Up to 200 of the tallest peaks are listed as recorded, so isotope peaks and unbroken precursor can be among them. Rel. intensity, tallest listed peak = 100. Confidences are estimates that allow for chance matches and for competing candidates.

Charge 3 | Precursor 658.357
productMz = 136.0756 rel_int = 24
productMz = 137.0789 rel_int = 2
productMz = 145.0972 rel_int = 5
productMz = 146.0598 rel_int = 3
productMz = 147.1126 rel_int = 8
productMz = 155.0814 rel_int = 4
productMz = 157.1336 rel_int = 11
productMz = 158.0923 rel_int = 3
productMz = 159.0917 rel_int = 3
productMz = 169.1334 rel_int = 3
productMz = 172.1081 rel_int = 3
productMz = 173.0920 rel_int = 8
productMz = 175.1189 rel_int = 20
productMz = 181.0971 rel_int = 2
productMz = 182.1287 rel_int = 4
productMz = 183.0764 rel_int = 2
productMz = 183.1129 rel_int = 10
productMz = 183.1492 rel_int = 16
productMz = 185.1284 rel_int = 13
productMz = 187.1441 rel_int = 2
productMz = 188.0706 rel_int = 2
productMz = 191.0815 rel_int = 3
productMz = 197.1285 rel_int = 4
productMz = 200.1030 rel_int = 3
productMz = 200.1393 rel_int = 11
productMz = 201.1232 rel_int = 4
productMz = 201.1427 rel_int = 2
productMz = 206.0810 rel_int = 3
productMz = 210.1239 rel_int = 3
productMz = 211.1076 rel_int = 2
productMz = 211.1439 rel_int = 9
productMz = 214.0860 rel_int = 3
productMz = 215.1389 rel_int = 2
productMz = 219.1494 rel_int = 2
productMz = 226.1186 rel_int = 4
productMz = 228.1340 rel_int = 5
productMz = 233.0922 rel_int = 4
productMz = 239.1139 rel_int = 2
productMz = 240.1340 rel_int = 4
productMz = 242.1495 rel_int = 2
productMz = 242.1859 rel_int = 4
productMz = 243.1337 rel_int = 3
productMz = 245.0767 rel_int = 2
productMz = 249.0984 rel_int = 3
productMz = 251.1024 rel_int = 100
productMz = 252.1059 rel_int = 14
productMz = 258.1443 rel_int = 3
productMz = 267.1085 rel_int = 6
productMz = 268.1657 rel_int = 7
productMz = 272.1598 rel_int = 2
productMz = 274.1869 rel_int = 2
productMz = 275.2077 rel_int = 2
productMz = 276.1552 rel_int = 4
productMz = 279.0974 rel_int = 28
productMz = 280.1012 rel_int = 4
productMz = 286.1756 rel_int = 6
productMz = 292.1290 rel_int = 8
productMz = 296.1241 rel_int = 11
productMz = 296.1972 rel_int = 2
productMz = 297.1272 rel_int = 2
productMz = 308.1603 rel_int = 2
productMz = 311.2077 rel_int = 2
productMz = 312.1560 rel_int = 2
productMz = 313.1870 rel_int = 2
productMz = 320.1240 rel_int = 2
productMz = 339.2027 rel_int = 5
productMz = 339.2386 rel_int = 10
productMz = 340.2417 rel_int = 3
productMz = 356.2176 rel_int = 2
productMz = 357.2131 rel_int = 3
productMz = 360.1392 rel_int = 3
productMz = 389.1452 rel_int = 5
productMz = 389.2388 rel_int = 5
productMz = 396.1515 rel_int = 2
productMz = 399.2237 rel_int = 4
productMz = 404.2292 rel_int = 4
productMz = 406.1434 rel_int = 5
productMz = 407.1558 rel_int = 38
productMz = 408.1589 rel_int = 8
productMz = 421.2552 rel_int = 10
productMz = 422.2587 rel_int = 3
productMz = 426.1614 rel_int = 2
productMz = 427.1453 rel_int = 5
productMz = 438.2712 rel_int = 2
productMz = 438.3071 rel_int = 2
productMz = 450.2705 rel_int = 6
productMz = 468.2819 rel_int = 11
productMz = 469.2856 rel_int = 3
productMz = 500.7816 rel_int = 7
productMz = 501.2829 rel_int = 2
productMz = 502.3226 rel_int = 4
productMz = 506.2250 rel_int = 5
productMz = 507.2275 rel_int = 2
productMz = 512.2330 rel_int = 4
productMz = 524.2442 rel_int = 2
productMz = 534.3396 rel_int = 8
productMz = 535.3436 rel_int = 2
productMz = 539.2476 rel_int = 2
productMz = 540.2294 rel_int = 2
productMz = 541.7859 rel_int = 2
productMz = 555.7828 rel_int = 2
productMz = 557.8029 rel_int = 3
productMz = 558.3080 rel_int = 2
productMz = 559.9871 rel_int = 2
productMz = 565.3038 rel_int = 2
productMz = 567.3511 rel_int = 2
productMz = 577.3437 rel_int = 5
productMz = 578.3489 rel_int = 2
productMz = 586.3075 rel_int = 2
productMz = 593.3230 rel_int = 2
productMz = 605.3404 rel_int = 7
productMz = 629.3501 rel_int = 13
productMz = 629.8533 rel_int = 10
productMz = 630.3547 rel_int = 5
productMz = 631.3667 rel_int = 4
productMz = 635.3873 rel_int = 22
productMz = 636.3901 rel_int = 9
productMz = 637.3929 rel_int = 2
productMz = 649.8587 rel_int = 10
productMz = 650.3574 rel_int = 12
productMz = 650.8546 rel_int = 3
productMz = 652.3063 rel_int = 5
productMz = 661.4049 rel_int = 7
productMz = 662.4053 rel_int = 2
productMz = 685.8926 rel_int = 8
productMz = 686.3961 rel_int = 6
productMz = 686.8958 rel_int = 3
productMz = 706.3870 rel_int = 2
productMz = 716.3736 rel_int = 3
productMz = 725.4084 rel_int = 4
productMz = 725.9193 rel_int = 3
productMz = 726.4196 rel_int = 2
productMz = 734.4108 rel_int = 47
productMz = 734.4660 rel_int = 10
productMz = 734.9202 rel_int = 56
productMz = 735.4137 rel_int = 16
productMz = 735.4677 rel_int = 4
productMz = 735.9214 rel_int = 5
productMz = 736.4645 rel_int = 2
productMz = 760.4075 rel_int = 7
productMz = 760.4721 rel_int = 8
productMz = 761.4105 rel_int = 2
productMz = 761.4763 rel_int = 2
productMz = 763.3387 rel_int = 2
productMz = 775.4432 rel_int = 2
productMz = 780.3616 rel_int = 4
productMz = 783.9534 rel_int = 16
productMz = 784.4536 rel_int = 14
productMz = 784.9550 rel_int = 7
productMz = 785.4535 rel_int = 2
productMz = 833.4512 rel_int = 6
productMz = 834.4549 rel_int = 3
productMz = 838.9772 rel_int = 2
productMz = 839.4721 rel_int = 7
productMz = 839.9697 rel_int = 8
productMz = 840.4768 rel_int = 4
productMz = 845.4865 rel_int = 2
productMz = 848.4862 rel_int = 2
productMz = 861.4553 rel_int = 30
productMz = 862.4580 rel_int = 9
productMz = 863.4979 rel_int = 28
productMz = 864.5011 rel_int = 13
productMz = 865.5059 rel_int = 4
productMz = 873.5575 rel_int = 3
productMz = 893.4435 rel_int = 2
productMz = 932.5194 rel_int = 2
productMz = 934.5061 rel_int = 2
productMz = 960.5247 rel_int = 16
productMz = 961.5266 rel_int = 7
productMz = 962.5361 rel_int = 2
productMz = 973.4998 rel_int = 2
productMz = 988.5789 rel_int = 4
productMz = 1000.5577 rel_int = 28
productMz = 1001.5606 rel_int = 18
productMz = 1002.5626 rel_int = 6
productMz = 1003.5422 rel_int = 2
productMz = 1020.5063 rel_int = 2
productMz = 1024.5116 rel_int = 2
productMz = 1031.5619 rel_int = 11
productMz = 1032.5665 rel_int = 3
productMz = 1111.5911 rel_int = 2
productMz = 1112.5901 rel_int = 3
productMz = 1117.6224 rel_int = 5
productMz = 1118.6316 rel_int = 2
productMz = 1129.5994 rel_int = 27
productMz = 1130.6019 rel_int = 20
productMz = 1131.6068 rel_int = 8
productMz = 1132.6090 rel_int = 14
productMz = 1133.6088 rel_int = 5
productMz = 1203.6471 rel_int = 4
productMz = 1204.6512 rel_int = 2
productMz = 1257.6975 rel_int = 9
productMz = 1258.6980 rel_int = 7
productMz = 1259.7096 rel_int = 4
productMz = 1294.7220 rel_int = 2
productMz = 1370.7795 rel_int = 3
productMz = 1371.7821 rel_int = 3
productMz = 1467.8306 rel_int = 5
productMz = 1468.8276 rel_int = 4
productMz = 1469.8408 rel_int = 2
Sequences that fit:
* DYQVPLKEHEVTIFVR	secure, 99%
Modified residues: none; Explained intensity: 57%; Bond coverage: 13 of 15; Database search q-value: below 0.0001; Precursor neutral mass: 1972.049 Da; Residues whose order the peaks leave open: D1-Y2, E10-V11
Peaks accounted for: 136.0756: imm Y, 137.0789: imm Y isotope, 158.0923: y1-17, 169.1334: internal-VP-28, 175.1189: y1, 183.1129: internal-VT-18, 183.1492: internal-PL-28, 187.1441: internal-TI-28, 197.1285: internal-VP, 200.1393: internal-QV-28, 201.1232: internal-VT, 201.1427: internal-QV-28 isotope, 211.1439: internal-PL, 215.1389: internal-TI, 228.1340: internal-QV, 239.1139: internal-EH-28, 240.1340: internal-KE-18, 242.1859: internal-LK, 249.0984: internal-EH-18, 251.1024: a2, 252.1059: a2 isotope, 258.1443: internal-KE, 267.1085: internal-EH, 274.1869: y2, 279.0974: b2, 280.1012: b2 isotope, 292.1290: internal-YQ, 339.2386: internal-PLK, 340.2417: internal-PLK isotope, 389.1452: b3-18, 396.1515: internal-EHE, 404.2292: y3-17, 407.1558: b3, 408.1589: b3 isotope, 421.2552: y3, 422.2587: y3 isotope, 438.2712: internal-QVPL, 438.3071: internal-VPLK, 468.2819: internal-PLKE, 469.2856: internal-PLKE isotope, 500.7816: y8^2, 501.2829: y8^2 isotope, 506.2250: b4, 507.2275: b4 isotope, 524.2442: internal-KEHE, 534.3396: y4, 535.3436: y4 isotope, 555.7828: b9^2, 565.3038: y9^2, 605.3404: internal-PLKEH, 629.3501: y10^2, 629.8533: y10^2 isotope, 630.3547: y10^2 2nd isotope, 635.3873: y5, 636.3901: y5 isotope, 637.3929: y5 2nd isotope, 685.8926: y11^2, 686.3961: y11^2 isotope, 686.8958: y11^2 2nd isotope, 725.4084: y12-18^2, 775.4432: y13-17^2, 783.9534: y13^2, 784.4536: y13^2 isotope, 784.9550: y13^2 2nd isotope, 785.4535: y13^2 3rd isotope, 838.9772: y14-18^2, 839.4721: y14-17^2, 839.9697: y14-17^2 isotope, 840.4768: y14-17^2 2nd isotope, 845.4865: y7-18, 863.4979: y7, 864.5011: y7 isotope, 865.5059: y7 2nd isotope, 973.4998: b8, 1000.5577: y8, 1001.5606: y8 isotope, 1002.5626: y8 2nd isotope, 1111.5911: y9-18, 1112.5901: y9-18 isotope, 1129.5994: y9, 1130.6019: y9 isotope, 1131.6068: y9 2nd isotope, 1257.6975: y10, 1258.6980: y10 isotope, 1259.7096: y10 2nd isotope, 1370.7795: y11, 1371.7821: y11 isotope, 1467.8306: y12, 1468.8276: y12 isotope, 1469.8408: y12 2nd isotope
Probable second peptide in the scan: LATAVTEELLEK (2+), giving 147.1126: y1, 185.1284: b2, 276.1552: y2, 286.1756: b3, 357.2131: b4, 389.2388: y3, 502.3226: y4, 631.3667: y5, 760.4075: y6, 861.4553: y7, 960.5247: y8, 1031.5619: y9, 1132.6090: y10, 1203.6471: y11

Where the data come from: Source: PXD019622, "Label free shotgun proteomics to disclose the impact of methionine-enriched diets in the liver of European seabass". The sample analysed here came from Dicentrarchus labrax. Experimental condition: material: liver; time: 85 days of feeding. Enzyme: trypsin. Mass spectrometer: Q Exactive.